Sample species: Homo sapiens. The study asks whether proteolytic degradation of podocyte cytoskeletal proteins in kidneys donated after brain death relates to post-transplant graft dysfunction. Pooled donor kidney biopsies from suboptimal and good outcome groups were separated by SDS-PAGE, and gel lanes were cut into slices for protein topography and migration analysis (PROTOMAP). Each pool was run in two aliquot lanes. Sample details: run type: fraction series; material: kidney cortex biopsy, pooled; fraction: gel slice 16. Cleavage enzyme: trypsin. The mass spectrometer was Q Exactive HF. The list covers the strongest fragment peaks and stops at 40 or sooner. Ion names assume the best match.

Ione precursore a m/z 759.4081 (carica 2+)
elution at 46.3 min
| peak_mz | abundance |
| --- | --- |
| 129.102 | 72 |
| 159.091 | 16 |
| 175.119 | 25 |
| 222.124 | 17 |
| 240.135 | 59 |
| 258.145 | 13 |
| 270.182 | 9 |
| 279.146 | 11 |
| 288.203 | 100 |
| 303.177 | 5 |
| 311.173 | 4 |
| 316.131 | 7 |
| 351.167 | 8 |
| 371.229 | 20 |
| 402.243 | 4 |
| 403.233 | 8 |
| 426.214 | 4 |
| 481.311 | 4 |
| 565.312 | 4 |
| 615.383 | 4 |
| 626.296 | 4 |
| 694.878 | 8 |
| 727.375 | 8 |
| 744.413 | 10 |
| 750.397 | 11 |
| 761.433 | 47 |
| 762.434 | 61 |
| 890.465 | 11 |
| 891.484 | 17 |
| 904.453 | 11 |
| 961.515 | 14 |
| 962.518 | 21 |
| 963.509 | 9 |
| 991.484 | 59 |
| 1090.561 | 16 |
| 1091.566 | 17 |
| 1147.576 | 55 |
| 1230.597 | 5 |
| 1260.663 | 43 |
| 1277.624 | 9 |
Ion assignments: 175.119 [y1], 240.135 [b2-H2O], 258.145 [b2], 270.182 [int. LGV], 288.203 [y2], 371.229 [b3], 403.233 [y3], 615.383 [y5], 694.878 [y12++], 744.413 [y6], 750.397 [precursor-H2O++], 904.453 [y7], 991.484 [y8], 1090.561 [y9], 1091.566 [y9 M+1], 1147.576 [y10], 1230.597 [b11], 1260.663 [y11]
Top candidate: EKLGVSC(cam)EVIDLR
Confidence: 90%
Modifications: carbamidomethylation on C7
Molecular formula: C64H112N18O22S
Theoretical neutral mass: 1516.7919 Da
Mass error: +6.4 ppm
Intensity explained: 57%
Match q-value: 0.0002
Species: Homo sapiens
Observed mass: 1516.802 Da